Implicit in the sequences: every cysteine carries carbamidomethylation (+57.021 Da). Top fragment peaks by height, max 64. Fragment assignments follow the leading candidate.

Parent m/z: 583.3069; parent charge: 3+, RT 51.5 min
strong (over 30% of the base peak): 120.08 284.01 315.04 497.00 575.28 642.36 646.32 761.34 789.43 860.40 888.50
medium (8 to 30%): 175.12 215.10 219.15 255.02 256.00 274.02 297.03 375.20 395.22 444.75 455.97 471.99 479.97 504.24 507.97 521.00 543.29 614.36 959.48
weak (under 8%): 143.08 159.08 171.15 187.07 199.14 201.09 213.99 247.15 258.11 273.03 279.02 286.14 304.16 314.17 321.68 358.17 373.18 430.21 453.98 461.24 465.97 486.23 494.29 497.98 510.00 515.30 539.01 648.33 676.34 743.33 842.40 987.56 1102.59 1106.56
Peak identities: immonium F = 120.08, internal AA = 143.08, internal DA-CO = 159.08, internal VV-CO = 171.15, y_1+ = 175.12, internal DA = 187.07, internal VV = 199.14, internal AE = 201.09, internal VD = 215.10, internal VF-CO = 219.15, internal VF = 247.15, internal DAA = 258.11, internal DGL = 286.14, y_2+ = 304.16, internal VVD = 314.17, b_6++ = 321.68, y_3-NH3+ = 358.17, b_3+ = 373.18, y_3+ = 375.20, b_7++ = 395.22, b_4+ = 430.21, b_8++ = 444.75, internal FVVD = 461.24, y_4-H2O+ = 486.23, b_9++ = 494.29, y_4+ = 504.24, a_5+ = 515.30, b_5+ = 543.29, y_5+ = 575.28, a_6+ = 614.36, b_6+ = 642.36, y_6+ = 646.32, y_7-H2O+ = 743.33, y_7+ = 761.34, b_7+ = 789.43, y_8-H2O+ = 842.40, b_8+ = 888.50, y_9+ = 959.48, b_9+ = 987.56, b_10+ = 1102.59, y_10+ = 1106.56
Peptide: RTDGLVFVVDAAEAER
Chance of being right: 0.99
Lower-ranked matches: none found
PTMs: none; Monoisotopic mass: 1746.8901 Da; Protein: ADP-ribosylation factor-like protein 4D (ARL4D, P49703); Protein positions: 93-108; Organism: Homo sapiens; Measured neutral mass: 1746.899 Da; Residues the ladder does not order: R1-D3

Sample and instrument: The sample was sourced from Homo sapiens. The digesting enzyme was trypsin. Fragmentation | HCD.